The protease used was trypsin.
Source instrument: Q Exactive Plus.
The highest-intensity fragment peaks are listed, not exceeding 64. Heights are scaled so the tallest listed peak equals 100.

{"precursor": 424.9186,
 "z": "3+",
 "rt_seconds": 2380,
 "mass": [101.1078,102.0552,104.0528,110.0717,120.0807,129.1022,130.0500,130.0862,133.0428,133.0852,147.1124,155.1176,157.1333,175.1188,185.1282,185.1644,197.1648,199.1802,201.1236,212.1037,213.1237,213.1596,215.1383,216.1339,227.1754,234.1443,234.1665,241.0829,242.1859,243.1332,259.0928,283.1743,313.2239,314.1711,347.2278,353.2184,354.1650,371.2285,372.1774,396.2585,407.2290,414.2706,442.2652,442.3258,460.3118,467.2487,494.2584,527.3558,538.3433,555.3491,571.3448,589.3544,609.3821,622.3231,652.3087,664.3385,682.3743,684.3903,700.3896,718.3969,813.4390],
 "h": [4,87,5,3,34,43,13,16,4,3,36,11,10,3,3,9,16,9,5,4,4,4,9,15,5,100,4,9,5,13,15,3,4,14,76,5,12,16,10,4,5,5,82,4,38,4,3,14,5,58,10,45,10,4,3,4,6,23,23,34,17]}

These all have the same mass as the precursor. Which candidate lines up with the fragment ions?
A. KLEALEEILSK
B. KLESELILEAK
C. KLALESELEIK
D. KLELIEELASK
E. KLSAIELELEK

The answer is A. The number of matched b and y ions is 12 for A, 4 for B, 5 for C, 4 for D and 2 for E.

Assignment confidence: very high, 99%
Peak annotations: 101.1078 a1; 102.0552 immonium E; 129.1022 y1-H2O; 130.0862 y1-NH3; 147.1124 y1; 157.1333 internal AL-CO; 185.1282 internal AL; 199.1802 internal IL-CO; 201.1236 internal LS; 213.1237 b4-NH3^2; 215.1383 internal LE-CO; 216.1339 y2-H2O; 227.1754 internal IL; 234.1443 y2; 241.0829 internal EE-H2O; 242.1859 b2; 243.1332 internal LE; 259.0928 internal EE; 314.1711 internal LEA; 347.2278 y3; 353.2184 b3-H2O; 354.1650 internal LEE-H2O; 371.2285 b3; 372.1774 internal LEE; 414.2706 a4; 442.2652 b4; 460.3118 y4; 527.3558 a5; 555.3491 b5; 571.3448 y5-H2O; 589.3544 y5; 684.3903 b6; 700.3896 y6-H2O; 718.3969 y6; 813.4390 b7